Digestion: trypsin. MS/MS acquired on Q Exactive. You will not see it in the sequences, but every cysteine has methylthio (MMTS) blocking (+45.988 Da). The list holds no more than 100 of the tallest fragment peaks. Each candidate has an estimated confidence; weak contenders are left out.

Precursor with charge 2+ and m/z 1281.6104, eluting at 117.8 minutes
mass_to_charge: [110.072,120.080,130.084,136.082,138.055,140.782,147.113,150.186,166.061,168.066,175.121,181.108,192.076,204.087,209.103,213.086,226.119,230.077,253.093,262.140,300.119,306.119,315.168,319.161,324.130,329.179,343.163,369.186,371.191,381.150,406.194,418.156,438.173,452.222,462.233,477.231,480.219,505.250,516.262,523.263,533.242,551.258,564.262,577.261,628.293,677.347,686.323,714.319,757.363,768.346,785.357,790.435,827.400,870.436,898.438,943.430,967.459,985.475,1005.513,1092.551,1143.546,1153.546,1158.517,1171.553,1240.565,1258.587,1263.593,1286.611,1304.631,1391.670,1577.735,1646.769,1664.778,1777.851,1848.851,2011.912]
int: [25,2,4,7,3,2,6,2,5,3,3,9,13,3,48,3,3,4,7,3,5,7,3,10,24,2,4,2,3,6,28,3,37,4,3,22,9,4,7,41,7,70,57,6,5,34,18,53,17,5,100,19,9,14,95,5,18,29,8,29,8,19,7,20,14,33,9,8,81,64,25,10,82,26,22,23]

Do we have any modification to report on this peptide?
No modification to report.

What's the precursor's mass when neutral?
Taking the proton mass 1.00728 off the m/z and then multiplying by 2 gives 2561.206 Da.

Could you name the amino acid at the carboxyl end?
K = lysine.

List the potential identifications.
  AHDGGIYAISWSPDSSQLLSASGDK - very high

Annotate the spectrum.
785.36	b8
898.44	b9
1664.78	y16
1304.63	y13
551.26	b6
1391.67	y14
564.26	y6
714.32	b7
209.10	b2
523.26	a6
438.17	b5
677.35	y7
1258.59	b12
985.48	b10
1092.55	y11
406.19	y4
1777.85	y17
110.07	Imm-H
1577.74	y15
324.13	b3
477.23	y5
1171.55	b11
790.44	y8
1153.55	b11-H2O
686.32	a7
967.46	b10-H2O
757.36	a8
1240.57	b12-H2O
1646.77	y16-H2O
319.16	y3
181.11	a2
1286.61	y13-H2O
1005.51	y10
253.09	HD internal
306.12	b3-H2O
533.24	b6-H2O
381.15	b4
147.11	y1
628.29	PDSSQL internal
300.12	SPD internal
130.08	y1-NH3
343.16	DGGI internal
230.08	DGG internal
262.14	y2
213.09	PD internal
418.16	DSSQ internal
329.18	SQL internal

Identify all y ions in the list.
y1, y2, y3, y4, y5, y6, y7, y8, y10, y11, y13, y14, y15, y16 and y17.

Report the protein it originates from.
WD repeat-containing protein 1 (WDR1, O93277), residues 234 to 258.

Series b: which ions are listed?
b2, b3, b4, b5, b6, b7, b8, b9, b10, b11 and b12.

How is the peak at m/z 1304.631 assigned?
The peak at m/z 1304.631 is assigned to y13, which represents the last 13 residues (PDSSQLLSASGDK), charge 1+.